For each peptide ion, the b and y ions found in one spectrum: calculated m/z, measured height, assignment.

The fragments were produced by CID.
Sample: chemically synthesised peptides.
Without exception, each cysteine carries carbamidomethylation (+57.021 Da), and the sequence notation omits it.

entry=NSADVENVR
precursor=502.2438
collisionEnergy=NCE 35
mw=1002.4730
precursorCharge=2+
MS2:
175.119=9 y1 / 202.082=45 b2 / 273.119=28 b3 /
274.187=11 y2 / 388.146=41 b4 / 401.706=3 y7^2+ /
445.222=21 y8^2+ / 487.215=32 b5 / 517.273=76 y4 /
616.257=48 b6 / 730.300=3 b7 / 731.368=100 y6 /
802.405=86 y7 / 829.369=8 b8 / 889.437=2 y8

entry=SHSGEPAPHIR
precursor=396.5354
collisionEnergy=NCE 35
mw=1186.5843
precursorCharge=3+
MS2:
144.605=1 y2^2+ / 175.119=1 y1 / 185.079=2 b4^2+ /
213.135=3 y3^2+ / 225.098=24 b2 / 261.661=51 y4^2+ /
288.203=9 y2 / 298.127=34 b6^2+ / 312.130=3 b3 /
333.646=16 b7^2+ / 345.706=100 y6^2+ / 369.152=3 b4 /
382.172=2 b8^2+ / 425.262=5 y3 / 438.738=8 y8^2+ /
450.702=1 b9^2+ / 482.254=38 y9^2+ / 498.194=38 b5 /
507.244=1 b10^2+ / 522.315=59 y4 / 593.352=2 y5 /
595.247=2 b6 / 666.284=13 b7 / 690.405=7 y6

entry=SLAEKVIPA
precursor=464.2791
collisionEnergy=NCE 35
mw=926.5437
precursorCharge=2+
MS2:
187.108=60 y2 / 201.123=15 b2 / 272.160=3 b3 /
300.192=6 y3 / 364.221=3 y7^2+ / 401.203=2 b4 /
419.755=14 b8^2+ / 420.763=9 y8^2+ / 527.355=2 y5 /
628.366=5 b6 / 656.398=6 y6 / 727.435=41 y7 /
741.451=100 b7

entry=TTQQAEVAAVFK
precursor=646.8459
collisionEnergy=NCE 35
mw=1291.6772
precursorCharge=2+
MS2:
203.103=3 b2 / 294.181=24 y2 / 317.700=2 y6^2+ /
331.161=4 b3 / 393.250=18 y3 / 417.740=2 y8^2+ /
459.220=13 b4 / 464.287=29 y4 / 530.257=28 b5 /
535.324=39 y5 / 545.798=100 y10^2+ / 596.322=15 y11^2+ /
634.392=24 y6 / 659.299=4 b6 / 758.368=8 b7 /
763.435=52 y7 / 829.405=15 b8 / 834.472=57 y8 /
900.442=12 b9 / 962.531=48 y9 / 999.511=24 b10 /
1090.589=21 y10 / 1146.579=6 b11

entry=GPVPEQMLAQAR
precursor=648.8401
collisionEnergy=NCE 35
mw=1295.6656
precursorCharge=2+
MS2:
246.156=1 y2 / 254.150=4 b3 / 374.215=2 y3 /
445.252=5 y4 / 522.269=100 y9^2+ / 558.336=4 y5 /
571.803=6 y10^2+ / 608.304=2 b6 / 620.329=2 y11^2+ /
689.376=4 y6 / 739.344=1 b7 / 817.435=5 y7 /
852.428=3 b8 / 923.466=2 b9 / 946.477=2 y8 /
1043.530=41 y9 / 1051.524=1 b10

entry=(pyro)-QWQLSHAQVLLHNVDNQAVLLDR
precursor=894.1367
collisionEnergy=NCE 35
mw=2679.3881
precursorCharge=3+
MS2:
290.146=4 y2 / 298.119=9 b2 / 382.180=1 b6^2+ /
403.230=10 y3 / 407.743=2 y7^2+ / 426.177=48 b3 /
464.764=1 y8^2+ / 481.728=1 b8^2+ / 516.314=32 y4 /
522.278=3 y9^2+ / 531.262=6 b9^2+ / 539.261=12 b4 /
571.812=4 y10^2+ / 587.804=3 b10^2+ / 615.382=19 y5 /
626.293=10 b5 / 628.833=3 y11^2+ / 644.346=2 b11^2+ /
686.420=31 y6 / 697.363=28 y12^2+ / 712.875=14 b12^2+ /
753.905=20 y13^2+ / 763.352=16 b6 / 769.897=100 b13^2+ /
810.447=29 y14^2+ / 814.478=12 y7 / 819.431=55 b14^2+ /
834.389=20 b7 / 859.981=7 y15^2+ / 876.944=30 b15^2+ /
924.010=4 y16^2+ / 928.521=52 y8 / 933.966=13 b16^2+ /
959.529=53 y17^2+ / 962.448=24 b8 / 997.995=26 b17^2+ /
1028.058=31 y18^2+ / 1033.514=40 b18^2+ / 1043.548=71 y9 /
1061.516=41 b9 / 1071.574=83 y19^2+ / 1083.048=40 b19^2+ /
1128.116=28 y20^2+ / 1139.590=17 b20^2+ / 1142.616=44 y10 /
1174.600=34 b10 / 1192.146=2 y21^2+ / 1196.132=2 b21^2+ /
1256.659=59 y11 / 1285.185=2 y22^2+ / 1287.684=54 b11 /
1393.718=17 y12 / 1424.743=5 b12 / 1506.802=4 y13 /
1637.855=1 b14

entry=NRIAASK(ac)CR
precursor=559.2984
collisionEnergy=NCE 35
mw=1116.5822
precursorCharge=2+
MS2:
175.119=16 y1 / 228.140=2 b4^2+ / 271.151=30 b2 /
307.174=3 b6^2+ / 332.166=5 y5^2+ / 335.150=11 y2 /
384.235=14 b3 / 392.227=4 b7^2+ / 424.226=3 y7^2+ /
455.272=21 b4 / 472.243=7 b8^2+ / 502.277=35 y8^2+ /
505.255=32 y3 / 526.310=67 b5 / 592.287=33 y4 /
613.342=11 b6 / 663.324=45 y5 / 734.361=89 y6 /
783.447=43 b7 / 847.445=100 y7 / 943.478=27 b8

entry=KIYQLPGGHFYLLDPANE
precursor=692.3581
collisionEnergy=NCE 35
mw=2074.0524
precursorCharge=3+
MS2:
262.103=5 y2 / 430.193=11 y4 / 545.220=5 y5 /
646.392=1 b5 / 652.843=2 b11^2+ / 709.385=4 b12^2+ /
765.927=32 b13^2+ / 823.440=100 b14^2+ / 871.967=2 b15^2+ /
907.485=66 b16^2+ / 964.507=44 b17^2+

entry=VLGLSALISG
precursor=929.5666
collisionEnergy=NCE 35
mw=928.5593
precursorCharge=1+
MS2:
383.265=2 b4 / 460.277=1 y5 / 470.297=2 b5 /
541.334=12 b6 / 547.309=3 y6 / 654.419=44 b7 /
660.393=6 y7 / 717.414=28 y8 / 767.503=100 b8 /
830.498=5 y9 / 854.535=43 b9

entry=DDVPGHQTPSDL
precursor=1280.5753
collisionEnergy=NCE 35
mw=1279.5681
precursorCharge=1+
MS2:
431.214=2 y4 / 532.261=1 y5 / 621.263=9 b6 /
660.320=2 y6 / 749.321=24 b7 / 797.379=11 y7 /
850.369=45 b8 / 854.400=5 y8 / 951.453=100 y9 /
1034.454=6 b10 / 1050.521=63 y10 / 1149.481=41 b11 /
1165.548=29 y11

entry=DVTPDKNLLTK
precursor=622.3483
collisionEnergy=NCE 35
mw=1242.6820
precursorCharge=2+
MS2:
215.103=10 b2 / 248.160=9 y2 / 316.150=12 b3 /
361.245=3 y3 / 416.250=3 y7^2+ / 442.230=2 b8^2+ /
464.777=96 y8^2+ / 474.329=2 y4 / 515.301=100 y9^2+ /
528.230=1 b5 / 549.295=3 b10^2+ / 564.835=35 y10^2+ /
588.372=6 y5 / 716.466=15 y6 / 770.368=1 b7 /
831.493=5 y7 / 883.452=9 b8 / 928.546=98 y8 /
996.536=9 b9 / 1029.594=15 y9 / 1097.584=6 b10